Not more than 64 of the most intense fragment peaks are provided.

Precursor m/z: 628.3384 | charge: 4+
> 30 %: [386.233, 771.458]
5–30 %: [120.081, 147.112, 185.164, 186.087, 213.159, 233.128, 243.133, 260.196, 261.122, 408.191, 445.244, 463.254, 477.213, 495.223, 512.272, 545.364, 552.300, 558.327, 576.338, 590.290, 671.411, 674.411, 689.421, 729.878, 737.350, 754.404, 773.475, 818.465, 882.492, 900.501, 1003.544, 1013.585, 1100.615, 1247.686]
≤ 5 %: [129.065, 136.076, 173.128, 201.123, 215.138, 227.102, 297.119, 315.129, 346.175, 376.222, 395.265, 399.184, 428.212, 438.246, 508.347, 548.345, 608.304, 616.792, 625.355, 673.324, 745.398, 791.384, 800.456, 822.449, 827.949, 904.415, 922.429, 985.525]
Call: LVYSILEGQPYFSIEPETAIIK
ID confidence: near certain, 99%
Competing matches: none
Formula: C119H184N24O35 | Intensity explained: 85% | Source protein: Cadherin-8 (CDH8, P55286) | Measured neutral mass: 2509.324 Da | Residues whose order the peaks leave open: L1-V2, G8-Q9, P10-Y11, F12-S13, T18-I20
Marked peaks: 120.08 immonium F, 136.08 immonium Y, 147.11 y1, 173.13 int. SI-CO, 185.16 a2, 186.09 int. GQ, 201.12 int. SI, 213.16 b2, 215.14 int. LE-CO, 227.10 int. EP, 233.13 int. PY-CO, 243.13 int. LE, 260.20 y2, 261.12 int. PY, 297.12 int. EGQ-H2O, 315.13 int. EGQ, 376.22 b3, 386.23 y7^2+, 399.18 int. PETA, 408.19 int. PYF, 428.21 int. LEGQ, 445.24 b4-H2O, 463.25 b4, 495.22 int. PYFS, 512.27 int. PETAI, 545.36 y5, 548.35 a5, 558.33 b5-H2O, 576.34 b5, 608.30 int. PYFSI, 625.36 int. PETAII, 671.41 b6-H2O, 674.41 y6, 689.42 b6, 737.35 int. PYFSIE, 745.40 y13-H2O^2+, 754.40 y13^2+, 771.46 y7, 800.46 b7-H2O, 818.47 b7, 882.49 y8-H2O, 900.50 y8, 985.53 b9-H2O, 1003.54 b9, 1013.59 y9, 1247.69 y11

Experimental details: Sampled organism(s): Homo sapiens. Proteins were proteolysed with trypsin. Tandem mass spectra were obtained by HCD.